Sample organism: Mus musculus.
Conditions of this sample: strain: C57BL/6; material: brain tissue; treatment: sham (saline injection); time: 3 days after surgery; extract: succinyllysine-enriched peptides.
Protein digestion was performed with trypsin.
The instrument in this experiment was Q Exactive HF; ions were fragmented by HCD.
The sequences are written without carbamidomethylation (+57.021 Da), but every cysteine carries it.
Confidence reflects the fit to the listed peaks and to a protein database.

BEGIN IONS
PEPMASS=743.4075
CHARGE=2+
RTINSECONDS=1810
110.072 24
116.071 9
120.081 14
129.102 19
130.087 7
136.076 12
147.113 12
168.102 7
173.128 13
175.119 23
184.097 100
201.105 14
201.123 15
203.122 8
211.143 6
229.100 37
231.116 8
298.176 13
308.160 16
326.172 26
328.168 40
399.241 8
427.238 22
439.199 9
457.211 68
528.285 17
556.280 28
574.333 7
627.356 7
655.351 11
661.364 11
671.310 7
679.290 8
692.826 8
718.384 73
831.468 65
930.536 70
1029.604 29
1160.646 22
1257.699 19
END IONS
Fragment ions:
- 175.12: y1 +R
- 574.33: y5
- 661.36: y6 +S
- 718.38: y7 +G
- 831.47: y8 +L
- 930.54: y9 +V
- 1029.60: y10 +V
- 1160.65: y11 +M
- 1257.70: y12 +P
- 326.17: b2 +K(succ)P
- 457.21: b3 +M
- 556.28: b4 +V
- 655.35: b5 +V
- 308.16: b2-H2O
- 439.20: b3-H2O
- 201.12: a1
- 298.18: a2
- 528.29: a4
- 627.36: a5
- 201.11: PM-CO internal
- 203.12: MV-CO internal
- 229.10: PM internal
- 231.12: MV internal
- 328.17: PMV internal
- 427.24: PMVV internal
Putative IDs:
1. K(succ)PMVVLGSSALQR (very high, 99%)
Elemental formula: C64H112N18O20S
Calculated monoisotopic mass: 1484.8021 Da
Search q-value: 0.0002
From protein: NADH-ubiquinone oxidoreductase 75 kDa subunit, mitochondrial (Ndufs1, Q91VD9)
Residues: 471-483
Organism: Mus musculus
Measured neutral mass: 1484.800 Da